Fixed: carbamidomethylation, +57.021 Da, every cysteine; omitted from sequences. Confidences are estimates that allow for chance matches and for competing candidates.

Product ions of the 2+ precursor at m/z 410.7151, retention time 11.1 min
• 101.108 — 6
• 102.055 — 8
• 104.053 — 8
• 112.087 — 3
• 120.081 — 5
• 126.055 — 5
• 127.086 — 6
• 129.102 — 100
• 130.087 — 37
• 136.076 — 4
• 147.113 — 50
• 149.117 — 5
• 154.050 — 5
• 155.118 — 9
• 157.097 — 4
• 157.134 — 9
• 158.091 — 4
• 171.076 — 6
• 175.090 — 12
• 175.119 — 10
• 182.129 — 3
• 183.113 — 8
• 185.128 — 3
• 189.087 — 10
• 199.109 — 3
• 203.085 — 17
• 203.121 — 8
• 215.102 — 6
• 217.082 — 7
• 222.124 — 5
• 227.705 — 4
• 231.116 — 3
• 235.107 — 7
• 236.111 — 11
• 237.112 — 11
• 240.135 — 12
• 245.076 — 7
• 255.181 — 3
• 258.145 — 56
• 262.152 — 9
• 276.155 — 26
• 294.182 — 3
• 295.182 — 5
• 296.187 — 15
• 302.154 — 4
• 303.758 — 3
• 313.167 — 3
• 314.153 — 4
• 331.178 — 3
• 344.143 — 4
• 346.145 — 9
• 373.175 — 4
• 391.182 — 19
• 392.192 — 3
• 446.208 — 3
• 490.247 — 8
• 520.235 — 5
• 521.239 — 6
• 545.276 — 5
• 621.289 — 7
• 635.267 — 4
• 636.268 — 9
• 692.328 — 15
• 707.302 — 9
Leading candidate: KAMVDEK [0.99]
Modified residues: none
Calculated monoisotopic mass: 819.4160 Da
Intensity explained: 69%
Bond coverage: 6 of 6
Organism: Drosophila melanogaster
Residues the ladder does not order: none
Assigned peaks:
• 101.108 — 6 a1
• 102.055 — 8 E immonium
• 104.053 — 8 M immonium
• 112.087 — 3 unknown
• 120.081 — 5 unknown
• 126.055 — 5 unknown
• 127.086 — 6 unknown
• 129.102 — 100 y1-H2O
• 130.087 — 37 y1-NH3
• 136.076 — 4 unknown
• 147.113 — 50 y1
• 149.117 — 5 unknown
• 154.050 — 5 unknown
• 155.118 — 9 unknown
• 157.097 — 4 unknown
• 157.134 — 9 unknown
• 158.091 — 4 unknown
• 171.076 — 6 unknown
• 175.090 — 12 int(AM-CO)
• 175.119 — 10 unknown
• 182.129 — 3 b2-H2O
• 183.113 — 8 b2-NH3
• 185.128 — 3 unknown
• 189.087 — 10 unknown
• 199.109 — 3 unknown
• 203.085 — 17 int(AM)
• 203.121 — 8 int(MV-CO)
• 215.102 — 6 int(VD)
• 217.082 — 7 int(DE-CO)
• 222.124 — 5 unknown
• 227.705 — 4 unknown
• 231.116 — 3 int(MV)
• 235.107 — 7 unknown
• 236.111 — 11 unknown
• 237.112 — 11 y4-NH3(2+)
• 240.135 — 12 unknown
• 245.076 — 7 int(DE)
• 255.181 — 3 unknown
• 258.145 — 56 y2-H2O
• 262.152 — 9 unknown
• 276.155 — 26 y2
• 294.182 — 3 unknown
• 295.182 — 5 unknown
• 296.187 — 15 unknown
• 302.154 — 4 int(AMV)
• 303.758 — 3 unknown
• 313.167 — 3 b3-H2O
• 314.153 — 4 b3-NH3
• 331.178 — 3 b3
• 344.143 — 4 int(VDE)
• 346.145 — 9 int(MVD)
• 373.175 — 4 y3-H2O
• 391.182 — 19 y3
• 392.192 — 3 unknown
• 446.208 — 3 unknown
• 490.247 — 8 y4
• 520.235 — 5 unknown
• 521.239 — 6 unknown
• 545.276 — 5 b5
• 621.289 — 7 y5
• 635.267 — 4 unknown
• 636.268 — 9 unknown
• 692.328 — 15 y6
• 707.302 — 9 unknown

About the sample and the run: Sample: Drosophila melanogaster. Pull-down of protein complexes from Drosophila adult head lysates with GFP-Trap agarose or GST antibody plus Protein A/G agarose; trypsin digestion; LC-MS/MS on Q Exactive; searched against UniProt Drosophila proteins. Experimental condition: extract: affinity pull-down. Digestion protease: trypsin. The instrument in this experiment was Q Exactive; ions were fragmented by HCD.